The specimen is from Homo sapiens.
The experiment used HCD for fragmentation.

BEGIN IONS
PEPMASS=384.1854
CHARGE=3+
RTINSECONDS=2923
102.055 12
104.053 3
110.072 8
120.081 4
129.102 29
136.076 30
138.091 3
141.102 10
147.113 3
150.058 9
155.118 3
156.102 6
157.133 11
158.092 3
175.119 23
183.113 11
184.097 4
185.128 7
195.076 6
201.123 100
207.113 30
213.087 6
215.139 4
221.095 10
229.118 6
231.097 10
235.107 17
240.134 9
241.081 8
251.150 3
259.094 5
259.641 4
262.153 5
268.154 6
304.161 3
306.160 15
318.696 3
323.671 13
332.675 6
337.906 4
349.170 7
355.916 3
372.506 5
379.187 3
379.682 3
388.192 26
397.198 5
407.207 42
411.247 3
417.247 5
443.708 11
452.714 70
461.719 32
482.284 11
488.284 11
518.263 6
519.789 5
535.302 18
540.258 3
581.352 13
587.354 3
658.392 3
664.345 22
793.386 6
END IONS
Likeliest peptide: DLEEEKTMR (very strong)
PTMs: none | Calculated monoisotopic mass: 1149.5336 Da | Precursor error: +0.7 ppm | Intensity explained: 58% | Bond coverage: 8 of 8 | Source protein: CD2-associated protein (CD2AP, Q9Y5K6) | Neutral mass: 1149.534 Da | Order not fixed by the main ion series: none
Peaks accounted for:
- y1, 175.12
- y2, 306.16
- y3, 407.21
- y4, 535.30
- y4 2+, 268.15
- y5, 664.35
- y5 2+, 332.68
- y6, 793.39
- y6 2+, 397.20
- y7 2+, 461.72
- y8 2+, 518.26
- b2, 229.12
- y1-NH3, 158.09
- y4-NH3 2+, 259.64
- y5-H2O 2+, 323.67
- y6-H2O 2+, 388.19
- y7-H2O 2+, 452.71
- a2, 201.12
- internal EE-CO, 231.10
- internal EE-H2O, 241.08
- internal EE, 259.09
- imm E, 102.06
- imm M, 104.05